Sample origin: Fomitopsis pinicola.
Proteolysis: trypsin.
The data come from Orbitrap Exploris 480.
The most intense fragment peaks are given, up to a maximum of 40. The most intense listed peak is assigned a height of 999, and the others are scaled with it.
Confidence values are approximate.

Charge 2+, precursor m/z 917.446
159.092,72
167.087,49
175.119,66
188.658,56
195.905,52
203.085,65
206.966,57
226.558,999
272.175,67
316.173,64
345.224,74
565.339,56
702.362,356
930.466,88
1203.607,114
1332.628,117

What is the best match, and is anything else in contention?
AMLWESSVLDPMEGIR 0.99

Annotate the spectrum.
175.119 is y1 | 345.224 is y3 | 702.362 is y6 | 930.466 is y8 | 1203.607 is y11 | 1332.628 is y12 | 203.085 is b2 | 316.173 is b3 | 159.092 is imm. W

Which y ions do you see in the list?
y1, y3, y6, y8, y11 and y12.

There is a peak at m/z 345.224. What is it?
For m/z 345.224, the assignment is y3: the last 3 residues (GIR), charge 1+.

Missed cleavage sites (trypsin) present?
It has none.

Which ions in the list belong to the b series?
b2 and b3.